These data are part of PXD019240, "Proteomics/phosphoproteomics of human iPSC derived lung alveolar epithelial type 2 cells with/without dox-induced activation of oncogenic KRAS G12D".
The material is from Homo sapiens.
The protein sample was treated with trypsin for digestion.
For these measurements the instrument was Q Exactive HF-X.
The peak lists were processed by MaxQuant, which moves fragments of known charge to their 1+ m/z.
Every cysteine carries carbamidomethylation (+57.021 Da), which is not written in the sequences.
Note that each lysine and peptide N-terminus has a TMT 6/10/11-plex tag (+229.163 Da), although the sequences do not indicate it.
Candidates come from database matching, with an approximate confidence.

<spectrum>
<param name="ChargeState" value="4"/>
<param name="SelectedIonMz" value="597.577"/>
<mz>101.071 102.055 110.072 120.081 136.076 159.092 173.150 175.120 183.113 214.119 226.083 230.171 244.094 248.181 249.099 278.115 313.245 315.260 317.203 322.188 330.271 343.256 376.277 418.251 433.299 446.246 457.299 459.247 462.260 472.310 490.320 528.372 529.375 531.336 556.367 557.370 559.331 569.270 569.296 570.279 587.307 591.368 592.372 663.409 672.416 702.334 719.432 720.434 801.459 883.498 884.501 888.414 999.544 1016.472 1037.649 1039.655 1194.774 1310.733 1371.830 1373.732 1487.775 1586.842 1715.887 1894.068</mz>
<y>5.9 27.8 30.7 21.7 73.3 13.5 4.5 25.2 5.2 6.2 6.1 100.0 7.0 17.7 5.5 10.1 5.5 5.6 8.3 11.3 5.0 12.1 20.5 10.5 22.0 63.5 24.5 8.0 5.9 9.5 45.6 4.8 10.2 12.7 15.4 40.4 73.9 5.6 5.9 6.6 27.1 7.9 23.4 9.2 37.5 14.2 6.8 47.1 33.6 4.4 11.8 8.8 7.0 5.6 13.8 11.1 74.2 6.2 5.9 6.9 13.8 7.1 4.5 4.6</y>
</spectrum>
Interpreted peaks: y1 +R 175.12, y2 +F 322.19, y3 +H 459.25, y4 +Q 587.31, y5 +D 702.33, y6 +W 888.41, y7 +Q 1016.47, y8 +K 1373.73, y9 +N 1487.78, y10 +V 1586.84, y11 +E 1715.89, b1 +S 317.20, b2 +E 446.25, b3 +L 559.33, b4 +L 672.42, b5 +E 801.46, b8 +VNK 1371.83, y4-18 569.30, y4-17 570.28, a2 418.25, a3 531.34, Imm-Q 101.07, Imm-E 102.06, Imm-H 110.07, Imm-F 120.08, Imm-W 159.09, cleaved tag 230.17
Call: SELLEVNKQWDQHFR - 99%
Modifications: only the fixed ones | Formula: C102[13C]8H169N27[15N]2O30 | Bonds covered: 14 of 14 | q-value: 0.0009 | Taxon: Homo sapiens | Measured neutral mass: 2386.279 Da | Residues the ladder does not order: none